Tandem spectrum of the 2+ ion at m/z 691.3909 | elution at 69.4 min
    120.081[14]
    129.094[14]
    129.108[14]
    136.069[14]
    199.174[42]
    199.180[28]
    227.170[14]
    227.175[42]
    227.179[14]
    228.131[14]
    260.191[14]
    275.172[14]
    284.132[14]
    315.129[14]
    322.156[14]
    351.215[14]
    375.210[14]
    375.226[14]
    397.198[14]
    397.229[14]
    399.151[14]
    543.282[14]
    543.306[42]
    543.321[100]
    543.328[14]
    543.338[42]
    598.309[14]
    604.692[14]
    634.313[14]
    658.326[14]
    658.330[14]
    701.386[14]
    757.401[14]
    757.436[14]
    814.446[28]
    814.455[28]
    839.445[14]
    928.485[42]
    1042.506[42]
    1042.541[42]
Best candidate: LLLNNGVDPADLK, confident, 99%
PTMs: none
Theoretical neutral mass: 1380.7613 Da
Backbone bonds with an ion: 8 of 12
Source protein: Pyruvate dehydrogenase E1 component subunit alpha (CHLRE_07g337650v5, A0A2K3DKC3)
Residues: 324-336
Organism: Chlamydomonas reinhardtii
Precursor neutral mass: 1380.767 Da
Residues the ladder does not order: P9-A10, D11-K13
Assignments:
    120.081[14] = ?
    129.094[14] = ?
    129.108[14] = ?
    136.069[14] = ?
    199.174[42] = ?
    199.180[28] = a2
    227.170[14] = ?
    227.175[42] = b2
    227.179[14] = ?
    228.131[14] = ?
    260.191[14] = ?
    275.172[14] = ?
    284.132[14] = ?
    315.129[14] = ?
    322.156[14] = ?
    351.215[14] = ?
    375.210[14] = ?
    375.226[14] = y3
    397.198[14] = ?
    397.229[14] = ?
    399.151[14] = int DPAD
    543.282[14] = ?
    543.306[42] = ?
    543.321[100] = y5
    543.328[14] = ?
    543.338[42] = ?
    598.309[14] = ?
    604.692[14] = ?
    634.313[14] = ?
    658.326[14] = ?
    658.330[14] = y6
    701.386[14] = ?
    757.401[14] = y7
    757.436[14] = ?
    814.446[28] = y8
    814.455[28] = ?
    839.445[14] = ?
    928.485[42] = y9
    1042.506[42] = y10
    1042.541[42] = ?

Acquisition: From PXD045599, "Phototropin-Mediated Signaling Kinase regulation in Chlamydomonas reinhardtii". The sample under study is from Chlamydomonas reinhardtii. Proteolysis: trypsin. The experiment used TripleTOF 5600 as its mass spectrometer.